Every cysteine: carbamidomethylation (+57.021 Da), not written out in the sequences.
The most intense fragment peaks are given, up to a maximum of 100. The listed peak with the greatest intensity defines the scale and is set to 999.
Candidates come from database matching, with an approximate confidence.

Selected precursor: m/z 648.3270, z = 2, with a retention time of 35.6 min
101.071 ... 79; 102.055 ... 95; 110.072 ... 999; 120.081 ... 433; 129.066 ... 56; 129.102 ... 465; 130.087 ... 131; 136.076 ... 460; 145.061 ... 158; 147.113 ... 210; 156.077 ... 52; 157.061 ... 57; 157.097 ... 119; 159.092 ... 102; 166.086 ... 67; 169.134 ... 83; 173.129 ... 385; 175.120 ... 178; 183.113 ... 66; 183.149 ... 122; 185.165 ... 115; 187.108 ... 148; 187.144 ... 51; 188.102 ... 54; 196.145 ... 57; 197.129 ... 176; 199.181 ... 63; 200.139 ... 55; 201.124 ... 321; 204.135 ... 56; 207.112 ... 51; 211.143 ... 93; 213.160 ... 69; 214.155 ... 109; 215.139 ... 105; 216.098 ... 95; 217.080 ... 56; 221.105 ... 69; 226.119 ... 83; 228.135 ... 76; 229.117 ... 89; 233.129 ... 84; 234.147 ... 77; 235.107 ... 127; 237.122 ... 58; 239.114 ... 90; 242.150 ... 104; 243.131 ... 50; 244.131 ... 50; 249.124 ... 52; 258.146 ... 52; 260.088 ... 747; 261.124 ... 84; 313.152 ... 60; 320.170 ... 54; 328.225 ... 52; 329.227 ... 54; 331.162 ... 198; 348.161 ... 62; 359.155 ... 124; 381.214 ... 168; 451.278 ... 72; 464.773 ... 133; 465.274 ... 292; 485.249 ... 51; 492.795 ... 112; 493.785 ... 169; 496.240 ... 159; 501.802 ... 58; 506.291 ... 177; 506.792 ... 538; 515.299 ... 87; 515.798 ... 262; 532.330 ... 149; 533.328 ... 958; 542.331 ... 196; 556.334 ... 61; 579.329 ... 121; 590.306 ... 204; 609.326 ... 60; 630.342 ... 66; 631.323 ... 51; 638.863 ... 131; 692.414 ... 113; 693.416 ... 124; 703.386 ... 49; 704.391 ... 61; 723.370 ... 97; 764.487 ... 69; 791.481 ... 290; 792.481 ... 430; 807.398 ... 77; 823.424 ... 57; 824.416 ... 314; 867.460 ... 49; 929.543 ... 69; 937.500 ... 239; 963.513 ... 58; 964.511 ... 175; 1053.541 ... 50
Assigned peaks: 147.113 -> y1 +K, 234.147 -> y2 +S, 381.214 -> y3 +F, 496.240 -> y4 +D, 609.326 -> y5 +I, 723.370 -> y6 +N, 824.416 -> y7 +T, 937.500 -> y8 +L, 145.061 -> b2 +SG, 260.088 -> b3 +D, 359.155 -> b4 +V, 129.102 -> y1-H2O, 130.087 -> y1-NH3, 331.162 -> a4, 120.081 -> imm. F
Top hit: SGDVLTNIDFSK, probability 99%
Calculated mass: 1294.6405 Da
Precursor mass error: -0.8 ppm
Protein: Translation initiation factor eIF2B subunit epsilon (GCD6, P32501)
Taxon: Saccharomyces cerevisiae
Measured neutral mass: 1294.639 Da

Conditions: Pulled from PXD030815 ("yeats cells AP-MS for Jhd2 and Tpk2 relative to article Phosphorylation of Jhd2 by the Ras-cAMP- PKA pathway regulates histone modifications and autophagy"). Organism: Saccharomyces cerevisiae. Recorded for this sample: material: affinity-purified protein complexes from cell lysate; medium: YPD rich medium; time: grown to OD600 1.0; extract: anti-FLAG or IgG bead affinity purification, on-bead trypsin digest. Protease for the digest: trypsin. Mass spectrometer: Q Exactive HF. Fragmentation method: HCD.